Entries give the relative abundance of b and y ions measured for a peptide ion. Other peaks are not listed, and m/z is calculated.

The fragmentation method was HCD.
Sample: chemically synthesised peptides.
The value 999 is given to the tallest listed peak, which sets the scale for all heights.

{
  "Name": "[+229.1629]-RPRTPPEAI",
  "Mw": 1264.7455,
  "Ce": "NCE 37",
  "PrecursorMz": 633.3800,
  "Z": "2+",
  "data": [[132.102,80,"y1"],[203.139,120,"y2"],[386.271,549,"b1"],[429.234,120,"y4"],[467.793,60,"b6^2"],[483.324,30,"b2"],[526.287,999,"y5"],[532.314,959,"b7^2"],[567.833,340,"b8^2"],[627.335,70,"y6"],[639.425,100,"b3"],[740.473,30,"b4"],[783.436,30,"y7"],[880.489,669,"y8"]]
}

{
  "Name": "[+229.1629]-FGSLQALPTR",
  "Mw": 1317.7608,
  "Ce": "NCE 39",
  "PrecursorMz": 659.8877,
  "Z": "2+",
  "data": [[175.119,999,"y1"],[276.167,46,"y2"],[373.219,627,"y3"],[377.239,383,"b1"],[434.260,197,"b2"],[486.303,186,"y4"],[521.292,534,"b3"],[557.341,174,"y5"],[634.376,546,"b4"],[685.399,128,"y6"],[762.435,871,"b5"],[798.483,93,"y7"],[833.472,976,"b6"],[885.515,93,"y8"],[942.537,395,"y9"],[946.556,372,"b7"]]
}

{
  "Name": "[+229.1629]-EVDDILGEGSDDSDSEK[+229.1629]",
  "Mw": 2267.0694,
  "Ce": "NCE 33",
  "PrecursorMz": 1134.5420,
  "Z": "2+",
  "data": [[359.213,290,"b1"],[376.276,310,"y1"],[458.281,120,"b2"],[505.318,70,"y2"],[573.308,370,"b3"],[592.350,480,"y3"],[688.335,999,"b4"],[707.377,50,"y4"],[794.409,270,"y5"],[801.419,350,"b5"],[909.436,170,"y6"],[914.503,260,"b6"],[971.525,120,"b7"],[1024.463,50,"y7"],[1100.567,150,"b8"],[1111.495,50,"y8"],[1157.589,40,"b9"],[1168.517,200,"y9"],[1244.621,20,"b10"],[1297.559,60,"y10"],[1354.581,260,"y11"],[1359.648,70,"b11"],[1467.665,130,"y12"],[1474.675,80,"b12"],[1580.749,90,"y13"],[1676.734,60,"b14"],[1695.776,50,"y14"],[1810.803,20,"y15"],[1909.871,20,"y16"]]
}

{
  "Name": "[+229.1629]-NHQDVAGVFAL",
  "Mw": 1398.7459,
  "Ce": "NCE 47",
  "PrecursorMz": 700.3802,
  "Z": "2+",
  "data": [[132.102,176,"y1"],[203.139,118,"y2"],[344.213,587,"b1"],[412.217,587,"b5^2"],[447.735,235,"b6^2"],[476.246,235,"b7^2"],[481.272,999,"b2"],[609.331,176,"b3"],[724.358,823,"b4"],[823.426,118,"b5"],[894.463,118,"b6"],[951.485,176,"b7"]]
}